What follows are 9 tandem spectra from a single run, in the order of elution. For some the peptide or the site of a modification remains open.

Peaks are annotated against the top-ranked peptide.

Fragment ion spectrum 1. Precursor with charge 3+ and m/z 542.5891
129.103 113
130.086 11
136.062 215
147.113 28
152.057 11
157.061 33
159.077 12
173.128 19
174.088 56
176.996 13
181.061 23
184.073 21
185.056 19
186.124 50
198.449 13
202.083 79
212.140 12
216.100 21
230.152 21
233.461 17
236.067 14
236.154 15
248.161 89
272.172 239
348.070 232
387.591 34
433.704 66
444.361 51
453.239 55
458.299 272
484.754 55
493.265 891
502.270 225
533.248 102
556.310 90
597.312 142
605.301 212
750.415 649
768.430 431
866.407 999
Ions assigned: 129.103 = y1-H2O; 130.086 = y1-NH3; 147.113 = y1; 159.077 = internal-TG; 174.088 = a2; 184.073 = b2-H2O; 185.056 = b2-NH3; 186.124 = internal-GK; 202.083 = b2; 216.100 = internal-SQ; 230.152 = y2-H2O; 248.161 = y2; 433.704 = y8²⁺; 458.299 = y4; 556.310 = y12-H3PO4²⁺; 605.301 = y12²⁺; 768.430 = y8-H3PO4; 866.407 = y8
ID: NSSQTGGKPGSS[Phospho]PITK
Confidence: 0.70
Close rivals: NSSQTGGKPGS[Phospho]SPITK (prob. 0.20)
Positional isomers that this scan does not fully resolve.

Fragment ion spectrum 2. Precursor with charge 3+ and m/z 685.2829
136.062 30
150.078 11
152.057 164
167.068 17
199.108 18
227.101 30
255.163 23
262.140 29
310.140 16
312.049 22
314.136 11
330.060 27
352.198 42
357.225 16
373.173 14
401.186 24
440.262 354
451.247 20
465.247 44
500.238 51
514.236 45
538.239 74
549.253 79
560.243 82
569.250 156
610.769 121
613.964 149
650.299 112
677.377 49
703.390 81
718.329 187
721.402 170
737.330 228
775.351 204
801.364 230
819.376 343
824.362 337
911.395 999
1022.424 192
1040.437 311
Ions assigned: 199.108 = internal-TP; 227.101 = internal-PE; 262.140 = y2; 314.136 = internal-PES; 357.225 = b3; 373.173 = y3-H2O; 440.262 = b4-H3PO4; 538.239 = b4; 549.253 = y5; 560.243 = y11-H2O²⁺; 569.250 = y11²⁺; 610.769 = y12-H2O²⁺; 650.299 = y6; 718.329 = b6-H3PO4; 737.330 = y7; 819.376 = b7-H3PO4; 824.362 = y8; 911.395 = y9; 1022.424 = y10-H2O; 1040.437 = y10
ID: SRLT[Phospho]PT[Phospho]TPESSSTGTEDK
Confidence: 0.45
Close rivals: SRLT[Phospho]PTT[Phospho]PESSSTGTEDK (prob. 0.45)
Positional isomers that this scan does not fully resolve.

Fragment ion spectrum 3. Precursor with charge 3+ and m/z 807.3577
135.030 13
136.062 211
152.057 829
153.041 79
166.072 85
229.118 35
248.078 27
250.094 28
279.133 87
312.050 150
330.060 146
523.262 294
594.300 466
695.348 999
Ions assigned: 229.118 = b2; 523.262 = y4; 594.300 = y5; 695.348 = y6
ID: LDELQDKSESLS[Phospho]DNATAFSNR
Confidence: 0.25
Close rivals: LDELQDKSES[Phospho]LSDNATAFSNR (prob. 0.20); LDELQDKS[Phospho]ESLSDNATAFSNR (prob. 0.15)
Positional isomers that this scan does not fully resolve.

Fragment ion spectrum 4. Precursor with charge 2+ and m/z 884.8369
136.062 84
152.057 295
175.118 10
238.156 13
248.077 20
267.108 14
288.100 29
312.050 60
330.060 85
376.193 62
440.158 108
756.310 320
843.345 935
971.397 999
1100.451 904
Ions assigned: 175.118 = y1; 288.100 = b2; 376.193 = y3; 756.310 = y6; 843.345 = y7; 971.397 = y8; 1100.451 = y9
ID: [Acetyl]-MNT[Phospho]SLEQSGC[Carbamidomethyl]YSNR
Confidence: 0.55
Close rivals: [Acetyl]-MNTS[Phospho]LEQSGC[Carbamidomethyl]YSNR (prob. 0.45)
Positional isomers that this scan does not fully resolve.

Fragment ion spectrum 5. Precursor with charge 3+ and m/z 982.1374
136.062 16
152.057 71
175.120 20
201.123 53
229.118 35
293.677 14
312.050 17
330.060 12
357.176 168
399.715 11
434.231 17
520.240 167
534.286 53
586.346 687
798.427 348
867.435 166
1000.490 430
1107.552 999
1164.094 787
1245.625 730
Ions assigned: 175.120 = y1; 201.123 = a2; 229.118 = b2; 293.677 = y4²⁺; 357.176 = b3; 399.715 = y6²⁺; 434.231 = y7-H3PO4²⁺; 520.240 = b4; 534.286 = y9-H3PO4²⁺; 586.346 = y4; 798.427 = y6; 1000.490 = y18-H3PO4²⁺; 1107.552 = y20-H3PO4²⁺; 1164.094 = y21-H3PO4²⁺; 1245.625 = y22-H3PO4²⁺
ID: DLQYITISKEELSSGDSLS[Phospho]PDPWKR
Confidence: 0.85

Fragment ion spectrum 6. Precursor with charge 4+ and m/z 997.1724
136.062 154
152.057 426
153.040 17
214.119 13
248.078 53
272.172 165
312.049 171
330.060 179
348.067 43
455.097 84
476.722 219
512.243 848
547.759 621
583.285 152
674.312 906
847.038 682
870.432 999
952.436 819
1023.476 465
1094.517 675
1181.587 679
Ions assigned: 214.119 = internal-AAA; 272.172 = y2; 512.243 = y4-H2O; 674.312 = y6; 870.432 = y8; 952.436 = b11; 1023.476 = b12; 1094.517 = b13; 1181.587 = y11-H3PO4
ID: TPAAGPGEAAEAAAAGS[Phospho]DMAEEQDLSEVELS[Phospho]PVGSEEPR
Confidence: 0.30
Close rivals: TPAAGPGEAAEAAAAGSDMAEEQDLS[Phospho]EVELS[Phospho]PVGSEEPR (prob. 0.30)
Positional isomers that this scan does not fully resolve.

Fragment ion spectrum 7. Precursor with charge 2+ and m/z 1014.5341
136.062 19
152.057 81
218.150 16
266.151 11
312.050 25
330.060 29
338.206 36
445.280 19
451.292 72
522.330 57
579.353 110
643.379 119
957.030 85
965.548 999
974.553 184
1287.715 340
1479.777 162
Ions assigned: 218.150 = y2; 338.206 = b3; 445.280 = y4; 451.292 = b4; 522.330 = b5; 579.353 = b6; 643.379 = y6; 965.548 = parent-H3PO4²⁺; 1287.715 = b13-H3PO4
ID: [Gln->pyro-Glu]-QLLLAGLQNAGRS[Phospho]PTNLAK
Confidence: 0.90

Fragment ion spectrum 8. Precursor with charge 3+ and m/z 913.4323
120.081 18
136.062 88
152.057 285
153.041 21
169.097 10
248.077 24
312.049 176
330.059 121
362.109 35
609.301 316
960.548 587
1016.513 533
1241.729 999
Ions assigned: 169.097 = internal-PA; 362.109 = internal-PPS[Phospho]; 609.301 = b6-H3PO4; 960.548 = y10; 1016.513 = y21²⁺; 1241.729 = y13
ID: NS[Phospho]PSLQPPS[Phospho]PGSSTPALTSGGILGLSR
Confidence: 0.25
Close rivals: NS[Phospho]PSLQPPSPGSST[Phospho]PALTSGGILGLSR (prob. 0.10); NS[Phospho]PSLQPPSPGS[Phospho]STPALTSGGILGLSR (prob. 0.05); NSPS[Phospho]LQPPS[Phospho]PGSSTPALTSGGILGLSR (prob. 0.05)
Positional isomers that this scan does not fully resolve.

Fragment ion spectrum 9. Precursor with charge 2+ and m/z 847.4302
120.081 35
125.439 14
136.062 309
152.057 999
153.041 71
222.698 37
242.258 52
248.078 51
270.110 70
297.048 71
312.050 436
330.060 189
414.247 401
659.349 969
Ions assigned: 270.110 = b3-H3PO4; 297.048 = b2; 414.247 = y4; 659.349 = y7
ID: S[Phospho]EASLLQLLSGTPAAR
Confidence: 0.85
Close rivals: SEAS[Phospho]LLQLLSGTPAAR (prob. 0.05)
Positional isomers that this scan does not fully resolve.

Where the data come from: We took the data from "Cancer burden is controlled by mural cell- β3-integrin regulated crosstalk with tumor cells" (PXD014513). This one is from Mus musculus. The proteins were cleaved with trypsin. Measurements were performed with Q Exactive Plus as the instrument.